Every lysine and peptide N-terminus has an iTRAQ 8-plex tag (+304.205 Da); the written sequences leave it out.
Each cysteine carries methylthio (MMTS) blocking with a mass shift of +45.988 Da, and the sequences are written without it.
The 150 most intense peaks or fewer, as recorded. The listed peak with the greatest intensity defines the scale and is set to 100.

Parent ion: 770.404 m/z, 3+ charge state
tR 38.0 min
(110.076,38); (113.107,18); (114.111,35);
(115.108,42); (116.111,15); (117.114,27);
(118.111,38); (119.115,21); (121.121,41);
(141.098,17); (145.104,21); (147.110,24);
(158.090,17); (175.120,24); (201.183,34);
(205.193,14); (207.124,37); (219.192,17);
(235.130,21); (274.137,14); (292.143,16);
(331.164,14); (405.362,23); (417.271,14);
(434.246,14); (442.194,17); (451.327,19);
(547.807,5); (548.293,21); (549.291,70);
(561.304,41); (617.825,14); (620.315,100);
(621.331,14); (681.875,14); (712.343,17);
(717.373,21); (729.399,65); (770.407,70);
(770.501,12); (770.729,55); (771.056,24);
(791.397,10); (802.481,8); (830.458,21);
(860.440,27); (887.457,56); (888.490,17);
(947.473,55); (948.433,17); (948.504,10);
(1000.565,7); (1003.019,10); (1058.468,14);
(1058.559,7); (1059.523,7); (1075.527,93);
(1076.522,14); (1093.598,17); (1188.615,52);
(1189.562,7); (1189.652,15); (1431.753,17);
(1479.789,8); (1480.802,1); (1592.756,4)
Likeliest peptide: EDAPIGPHLQSMPSEQIR
Posterior probability: 0.99
Modified residues: only the fixed ones
Matched intensity: 59%
Bond coverage: 10 of 17
From protein: Eukaryotic translation initiation factor 3 subunit A (EIF3A, Q14152)
Residues: 503-520
Taxon: Homo sapiens
Neutral mass: 2308.190 Da
Stretches of unproven order: E1-D2, G6-H8, P13-I17
Fragment matches: reporter ion (113.11), reporter ion (114.11), reporter ion (115.11), reporter ion (116.11), reporter ion (117.11), reporter ion (118.11), reporter ion (119.12), reporter ion (121.12), y1-NH3 (158.09), y1 (175.12), GPH internal (292.14), PSEQ internal (442.19), b2 (549.29), b8²⁺ (561.30), b3 (620.32), b10²⁺ (681.88), b4 (717.37), y6 (729.40), prec³⁺ (770.41), b5 (830.46), y7 (860.44), y8 (947.47), b17-NH3²⁺ (1059.52), y9 (1075.53), y9 13C (1076.52), y10 (1188.62), b11-H2O (1431.75)

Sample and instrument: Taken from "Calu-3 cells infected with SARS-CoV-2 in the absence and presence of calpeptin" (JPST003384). Sample organism: Homo sapiens. Conditions of this sample: strain: Calu-3; material: cells. The proteins were cleaved with trypsin. Spectra from TripleTOF 5600.